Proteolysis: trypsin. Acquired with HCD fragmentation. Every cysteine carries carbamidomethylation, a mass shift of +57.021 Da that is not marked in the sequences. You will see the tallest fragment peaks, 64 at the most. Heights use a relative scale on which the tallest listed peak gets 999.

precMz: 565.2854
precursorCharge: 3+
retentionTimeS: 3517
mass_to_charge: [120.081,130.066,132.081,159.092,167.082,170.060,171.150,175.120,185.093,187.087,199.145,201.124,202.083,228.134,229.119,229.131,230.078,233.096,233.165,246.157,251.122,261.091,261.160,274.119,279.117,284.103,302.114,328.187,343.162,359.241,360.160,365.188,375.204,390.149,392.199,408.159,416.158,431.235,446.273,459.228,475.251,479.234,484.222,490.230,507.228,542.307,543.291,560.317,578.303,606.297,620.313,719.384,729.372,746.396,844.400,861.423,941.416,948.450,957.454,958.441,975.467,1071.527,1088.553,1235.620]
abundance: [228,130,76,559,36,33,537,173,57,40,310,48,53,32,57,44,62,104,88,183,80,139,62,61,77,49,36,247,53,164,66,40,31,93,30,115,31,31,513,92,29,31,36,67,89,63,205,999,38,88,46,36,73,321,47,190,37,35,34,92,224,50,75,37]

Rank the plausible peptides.
VVEMFLNDWNSIAR
Probability correct: 99%

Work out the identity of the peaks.
y5 560.32
imm. W 159.09
a2 171.15
y4 446.27
y6 746.40
b2 199.15
b3 328.19
imm. F 120.08
y8 975.47
y5-NH3 543.29
y7 861.42
y2 246.16
y1 175.12
y3 359.24
internal-EM 261.09
internal-EMF 408.16
internal-EM-CO 233.10
internal-EMF-H2O 390.15
b4 459.23
y8-NH3 958.44
internal-VEMF 507.23
b5 606.30
internal-FL-CO 233.17
internal-MF-CO 251.12
internal-MF 279.12
y9 1088.55
y6-NH3 729.37
internal-FLND 490.23
internal-VEM 360.16
y5-H2O 542.31
internal-FL 261.16
internal-ND 230.08
internal-DW-CO 274.12
internal-VE 229.12
internal-LND 343.16
internal-NS 202.08
y9-NH3 1071.53
internal-SI 201.12
y7-NH3 844.40
y2-NH3 229.13
y6-NH3^2 365.19
a5 578.30
y10 1235.62
internal-DW 302.11
b6 719.38
b8 948.45
y8-H2O 957.45
internal-LN 228.13
y8-H2O^2 479.23
internal-NDW 416.16
a4 431.24
internal-FLN 375.20
internal-MFL 392.20